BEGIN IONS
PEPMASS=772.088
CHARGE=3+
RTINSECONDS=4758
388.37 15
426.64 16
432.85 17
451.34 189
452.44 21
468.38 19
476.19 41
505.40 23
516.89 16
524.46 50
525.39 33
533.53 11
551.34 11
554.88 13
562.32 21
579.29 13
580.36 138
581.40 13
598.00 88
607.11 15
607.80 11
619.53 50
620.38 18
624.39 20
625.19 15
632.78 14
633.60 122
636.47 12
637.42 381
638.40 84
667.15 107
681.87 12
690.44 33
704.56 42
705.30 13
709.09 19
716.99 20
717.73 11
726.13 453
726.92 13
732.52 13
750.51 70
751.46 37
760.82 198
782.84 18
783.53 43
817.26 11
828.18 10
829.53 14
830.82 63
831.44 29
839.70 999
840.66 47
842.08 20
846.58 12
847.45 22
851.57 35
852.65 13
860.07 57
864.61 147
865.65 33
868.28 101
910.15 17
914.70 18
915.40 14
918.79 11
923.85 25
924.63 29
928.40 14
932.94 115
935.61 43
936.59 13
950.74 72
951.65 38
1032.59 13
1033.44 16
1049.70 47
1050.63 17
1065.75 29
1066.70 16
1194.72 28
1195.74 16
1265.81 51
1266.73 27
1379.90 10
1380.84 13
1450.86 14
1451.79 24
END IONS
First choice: [TMTpro]-TVQAFVDEANANLGEK[TMTpro] (0.99)
Modified residues: a TMTpro tag on the N-terminus and a TMTpro tag on K16
Elemental formula: C89[13C]14H166N22[15N]4O33
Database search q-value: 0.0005
Species: Streptomyces venezuelae
Peak labels:
y1	451.34
y1 M+1	452.44
b2	505.40
y2	580.36
y2 M+1	581.40
b8++	598.00
y3-H2O	619.53
y3-H2O M+1	620.38
b9-H2O++	624.39
b9++ or b3	633.60
y3	637.42
y3 M+1	638.40
b10++	690.44
b4	704.56
b11++	726.13
y4	750.51
y4 M+1	751.46
b13++	839.70
b5	851.57
b5 M+1	852.65
y5	864.61
y5 M+1	865.65
b14++	868.28
b15++	932.94
y6	935.61
y6 M+1	936.59
b6	950.74
b6 M+1	951.65
y7	1049.70
y7 M+1	1050.63
b7	1065.75
b7 M+1	1066.70
b8	1194.72
b8 M+1	1195.74
b9	1265.81
b9 M+1	1266.73

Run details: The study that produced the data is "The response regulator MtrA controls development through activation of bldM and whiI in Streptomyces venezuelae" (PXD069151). Sample: Streptomyces venezuelae. Conditions of this sample: strain: NRRL B-65442; material: mycelium from agar colonies; time: 5 days; mixed channels: wild type and mtrA deletion, each on MYM agar and R2YE agar; genome: NZ_CP018074.1. Enzyme used for proteolysis: trypsin. Recorded with CID fragmentation (instrument: Orbitrap Eclipse). Expect fragment mass errors of up to 0.5 m/z.